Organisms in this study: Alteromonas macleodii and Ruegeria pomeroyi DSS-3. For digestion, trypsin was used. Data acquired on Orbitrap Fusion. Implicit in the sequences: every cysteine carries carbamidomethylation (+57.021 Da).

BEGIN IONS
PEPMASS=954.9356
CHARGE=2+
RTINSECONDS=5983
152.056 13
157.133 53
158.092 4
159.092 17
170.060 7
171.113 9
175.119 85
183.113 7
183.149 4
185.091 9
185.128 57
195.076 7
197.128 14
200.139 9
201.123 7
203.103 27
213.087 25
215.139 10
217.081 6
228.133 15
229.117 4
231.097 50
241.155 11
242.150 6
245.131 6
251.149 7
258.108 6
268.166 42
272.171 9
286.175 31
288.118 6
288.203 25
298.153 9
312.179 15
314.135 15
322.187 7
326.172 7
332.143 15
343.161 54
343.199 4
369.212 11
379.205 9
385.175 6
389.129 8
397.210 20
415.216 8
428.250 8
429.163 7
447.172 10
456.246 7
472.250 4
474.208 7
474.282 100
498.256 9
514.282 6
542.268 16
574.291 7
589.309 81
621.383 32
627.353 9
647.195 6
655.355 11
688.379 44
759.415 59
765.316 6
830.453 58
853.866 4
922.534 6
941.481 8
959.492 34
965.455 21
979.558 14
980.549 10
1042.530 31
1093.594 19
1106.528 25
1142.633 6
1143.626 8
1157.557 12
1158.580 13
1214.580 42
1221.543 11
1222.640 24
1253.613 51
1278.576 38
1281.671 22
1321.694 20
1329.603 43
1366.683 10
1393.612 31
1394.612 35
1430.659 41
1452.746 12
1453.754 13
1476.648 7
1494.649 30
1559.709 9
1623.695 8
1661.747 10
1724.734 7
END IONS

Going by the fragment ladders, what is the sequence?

The precursor at m/z 954.9356, charge 2+, has a neutral mass of 1907.857 Da.

The y series is read from the C-terminus and starts from water plus a proton (19.018):
y1 175.119: +156.101 = R
y2 288.203: +113.084 = L/I
y3 474.282: +186.079 = W
y4 589.309: +115.027 = D
y5 688.379: +99.070 = V
y6 759.415: +71.036 = A
y7 830.453: +71.038 = A
y8 959.492: +129.039 = E
y9 1106.528: +147.036 = M(+15.99)
y11 1278.576: +172.048 = possibly D + G (order not shown)
y12 1393.612: +115.036 = D
y13 1494.649: +101.037 = T
y14 1623.695: +129.046 = E
y15 1724.734: +101.039 = T
The last y ion falls 184.13 short of MH+, which corresponds to possibly A + L/I (order not shown)

b series, reading in from the N-terminus, initial value a proton (1.007):
b2 185.128: +184.121 = possibly A + L/I (order not shown)
b3 286.175: +101.047 = T
b4 415.216: +129.041 = E

Putting the steps together: [gap 184.121]TETD[gap 172.048]M[Oxidation]EAAVDWLR. This is not a full sequence. I and L are not distinguished.

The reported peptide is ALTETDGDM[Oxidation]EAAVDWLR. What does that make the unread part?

AL weighs 184.121, for the gap of 184.121.
GD weighs 172.048, for the gap of 172.048.
Whole peptide: calculated 1907.857 Da, measured 1907.857.

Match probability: 0.99
Fragment annotation:
474.282 → y3
175.119 → y1
589.309 → y4
759.415 → y6
830.453 → y7
185.128 → b2
157.133 → a2
231.097 → internal TE
688.379 → y5
1329.603 → y12-CH4SO
1214.580 → y11-CH4SO
268.166 → b3-H2O
1430.659 → y13-CH4SO
1278.576 → y11
1394.612 → y12 13C
959.492 → y8
1042.530 → y9-CH4SO
1393.612 → y12
286.175 → b3
1494.649 → y13
203.103 → internal TE-CO
213.087 → internal TE-H2O
288.203 → y2
1106.528 → y9
397.210 → b4-H2O
159.092 → imm. W
314.135 → internal TET-H2O
332.143 → internal TET
197.128 → internal LT-H2O
1157.557 → y10-CH4SO
447.172 → internal TETD
215.139 → internal LT
171.113 → internal AV
498.256 → b5-H2O
1623.695 → y14
415.216 → b4
389.129 → internal TDGD
941.481 → y8-H2O
1476.648 → y13-H2O
1724.734 → y15
217.081 → internal TD
242.150 → internal AAV
158.092 → y1-NH3
853.866 → y15-H2O++
Further peaks fit a co-eluting peptide: LNDIMVENGGMIPLVHR, charge 2, m/z 954.49; its peaks: b2 228.133, y2 312.179, b3 343.161, b4 456.246, y5 621.383, y8 922.534, y10 1093.594, y11 1222.640, y12 1321.694, y13 1452.746